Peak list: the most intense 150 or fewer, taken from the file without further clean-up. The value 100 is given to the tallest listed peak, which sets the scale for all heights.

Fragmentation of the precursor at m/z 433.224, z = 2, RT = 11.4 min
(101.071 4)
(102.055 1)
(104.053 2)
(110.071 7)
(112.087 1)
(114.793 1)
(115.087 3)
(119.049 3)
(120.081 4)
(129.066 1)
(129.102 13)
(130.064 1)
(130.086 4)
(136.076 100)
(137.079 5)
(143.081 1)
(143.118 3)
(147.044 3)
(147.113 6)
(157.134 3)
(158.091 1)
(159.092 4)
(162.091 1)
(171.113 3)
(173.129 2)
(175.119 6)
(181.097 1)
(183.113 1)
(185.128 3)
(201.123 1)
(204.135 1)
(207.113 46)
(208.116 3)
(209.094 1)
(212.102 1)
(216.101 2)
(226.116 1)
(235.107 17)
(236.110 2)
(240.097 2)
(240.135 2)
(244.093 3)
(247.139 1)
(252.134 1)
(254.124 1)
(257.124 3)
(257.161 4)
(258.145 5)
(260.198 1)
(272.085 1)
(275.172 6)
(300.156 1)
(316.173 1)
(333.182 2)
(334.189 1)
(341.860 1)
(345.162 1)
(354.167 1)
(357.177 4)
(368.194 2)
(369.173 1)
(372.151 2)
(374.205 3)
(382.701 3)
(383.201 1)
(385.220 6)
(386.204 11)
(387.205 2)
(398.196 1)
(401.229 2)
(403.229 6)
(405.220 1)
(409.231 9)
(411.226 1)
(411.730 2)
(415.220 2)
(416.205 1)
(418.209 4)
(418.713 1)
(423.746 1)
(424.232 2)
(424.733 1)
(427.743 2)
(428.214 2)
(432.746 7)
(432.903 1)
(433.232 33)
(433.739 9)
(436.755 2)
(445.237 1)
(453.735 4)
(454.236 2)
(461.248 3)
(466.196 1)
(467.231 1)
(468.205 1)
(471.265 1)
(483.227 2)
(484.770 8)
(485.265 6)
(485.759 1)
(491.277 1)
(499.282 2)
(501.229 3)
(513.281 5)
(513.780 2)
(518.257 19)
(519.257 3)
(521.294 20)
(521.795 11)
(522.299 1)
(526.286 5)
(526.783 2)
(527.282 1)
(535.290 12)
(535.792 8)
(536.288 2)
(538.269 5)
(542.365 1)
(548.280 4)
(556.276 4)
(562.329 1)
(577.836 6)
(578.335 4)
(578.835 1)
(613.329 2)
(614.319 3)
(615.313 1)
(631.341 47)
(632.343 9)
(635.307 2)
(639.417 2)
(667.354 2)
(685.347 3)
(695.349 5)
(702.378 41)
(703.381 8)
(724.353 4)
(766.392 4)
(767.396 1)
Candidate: YALDQQK (prob. 0.99)
Chemical formula: C38H60N10O13; Calculated mass: 864.4341 Da; Bond coverage: 6 of 6; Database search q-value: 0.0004; Source protein: HlyD family efflux transporter periplasmic adaptor subunit (Amuc_0694, B2UPZ6); Position in protein: 99-105; Organism: Akkermansia muciniphila; Order taken from the database: none
What each peak is: 101.071 imm(Q); 129.102 y1-H2O; 130.086 y1-NH3; 136.076 imm(Y); 137.079 imm(Y)+i; 147.113 y1; 157.134 int(AL-CO); 185.128 int(AL); 207.113 a2; 208.116 a2+i; 235.107 b2; 236.110 b2+i; 244.093 int(DQ); 257.124 int(QQ); 257.161 y2-H2O; 258.145 y2-NH3; 275.172 y2; 300.156 int(ALD); 316.173 y5(2+); 357.177 int(LDQ); 372.151 int(DQQ); 385.220 y3-H2O; 386.204 y3-NH3; 387.205 y3-NH3+i; 403.229 y3; 428.214 int(ALDQ); 501.229 y4-NH3; 518.257 y4; 519.257 y4+i; 613.329 y5-H2O; 614.319 y5-NH3; 631.341 y5; 632.343 y5+i; 685.347 y6-NH3; 702.378 y6; 703.381 y6+i

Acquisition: This one is from Akkermansia muciniphila ATCC BAA-835. Conditions of this sample: strain: MucT (ATCC BAA-835); material: cells; medium: basal medium; treatment: vehicle control; time: 21 h. The sample was digested using trypsin. The mass spectrometer used was Orbitrap Exploris 480, with HCD as the fragmentation method.